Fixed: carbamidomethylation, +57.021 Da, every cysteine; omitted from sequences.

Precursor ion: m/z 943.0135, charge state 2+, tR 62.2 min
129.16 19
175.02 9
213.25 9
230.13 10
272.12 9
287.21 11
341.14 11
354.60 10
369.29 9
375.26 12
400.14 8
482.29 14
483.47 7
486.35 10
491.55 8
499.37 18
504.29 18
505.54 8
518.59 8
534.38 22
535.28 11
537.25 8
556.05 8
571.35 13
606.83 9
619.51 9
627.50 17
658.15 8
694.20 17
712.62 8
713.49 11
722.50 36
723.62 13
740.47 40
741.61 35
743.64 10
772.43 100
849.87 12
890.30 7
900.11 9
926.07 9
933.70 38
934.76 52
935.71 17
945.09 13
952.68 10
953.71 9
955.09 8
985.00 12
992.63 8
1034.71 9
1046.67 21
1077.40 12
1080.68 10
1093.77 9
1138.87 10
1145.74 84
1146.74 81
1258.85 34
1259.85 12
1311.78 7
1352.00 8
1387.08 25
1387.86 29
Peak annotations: 534.38 y4, 933.70 y8, 1145.74 y10 +PD, 1258.85 y11 +L, 694.20 y12^2+ +K, 743.64 y13^2+ +V, 772.43 y14^2+ +G, 499.37 b5, 627.50 b6 +K, 740.47 b7 +L, 952.68 b9 +PD, 1352.00 b13, 482.29 b5-NH3, 722.50 b7-H2O, 712.62 a7, 535.28 y4 isotope, 1259.85 y11 isotope
Assignment: LNDGVKLPDANITPVYR
Certainty: very strong, 99%
PTMs: none | Formula: C84H137N23O26 | Theoretical neutral mass: 1884.0105 Da | Mass error: +1.0 ppm | Neutral mass: 1884.012 Da

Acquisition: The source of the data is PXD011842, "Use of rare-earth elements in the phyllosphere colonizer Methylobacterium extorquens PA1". The specimen is from Methylorubrum extorquens PA1. Conditions of this sample: strain: PA1; material: bacterial cells. The proteins underwent trypsin digestion. For these measurements the instrument was Orbitrap Fusion and fragmentation was done by HCD. Low-resolution MS/MS; allow 0.5 m/z on fragment masses.